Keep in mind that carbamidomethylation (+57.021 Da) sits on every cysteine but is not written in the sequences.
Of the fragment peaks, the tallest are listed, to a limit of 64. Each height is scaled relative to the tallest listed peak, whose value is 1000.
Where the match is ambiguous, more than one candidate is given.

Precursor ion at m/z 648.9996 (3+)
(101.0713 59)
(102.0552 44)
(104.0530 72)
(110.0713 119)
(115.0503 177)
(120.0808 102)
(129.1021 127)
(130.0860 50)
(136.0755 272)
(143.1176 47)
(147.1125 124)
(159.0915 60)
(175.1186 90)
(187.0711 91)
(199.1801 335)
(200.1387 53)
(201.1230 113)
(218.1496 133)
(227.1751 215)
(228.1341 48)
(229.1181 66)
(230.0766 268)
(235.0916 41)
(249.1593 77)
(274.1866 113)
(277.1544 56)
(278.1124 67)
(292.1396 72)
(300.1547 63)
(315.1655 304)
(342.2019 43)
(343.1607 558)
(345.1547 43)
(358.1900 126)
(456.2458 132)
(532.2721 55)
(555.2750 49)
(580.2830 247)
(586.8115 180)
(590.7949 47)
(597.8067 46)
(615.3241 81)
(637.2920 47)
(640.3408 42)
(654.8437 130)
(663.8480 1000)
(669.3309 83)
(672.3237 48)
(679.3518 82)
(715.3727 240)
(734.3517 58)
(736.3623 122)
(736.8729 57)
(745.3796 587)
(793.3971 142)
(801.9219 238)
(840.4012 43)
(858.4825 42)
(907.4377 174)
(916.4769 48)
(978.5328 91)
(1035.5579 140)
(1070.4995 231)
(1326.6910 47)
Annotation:
147.1125,y1
218.1496,y2
532.2721,y5
669.3309,y6
978.5328,y9
1035.5579,y10
586.8115,y11^2
615.3241,y12^2
1326.6910,y13
663.8480,y13^2
745.3796,y14^2
801.9219,y15^2
115.0503,b1
230.0766,b2
343.1607,b3
456.2458,b4
129.1021,y1-H2O
130.0860,y1-NH3
200.1387,y2-H2O
201.1230,y2-NH3
654.8437,y13-H2O^2
736.8729,y14-NH3^2
315.1655,a3
199.1801,int. II-CO
227.1751,int. II
229.1181,int. DI
249.1593,int. IY-CO
277.1544,int. IY
292.1396,int. PGH
342.2019,int. DII
102.0552,imm. E
110.0713,imm. H
136.0755,imm. Y
Candidate sequences:
1. [Carbamyl]-ADIIYPGHGPVIHNAEAK	very high
Modified residues: carbamylation on the N-terminus
Precursor error: -4.3 ppm
Matched intensity: 69%
Bonds covered: 13 of 17
Protein match: Endoribonuclease LACTB2 (LACTB2, Q53H82)
Organism: Homo sapiens
Observed mass: 1943.977 Da

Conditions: organism=Homo sapiens. The sample: material: cell line; strain: 59M. Enzymatic digestion was performed using trypsin. Fragmentation mode: HCD.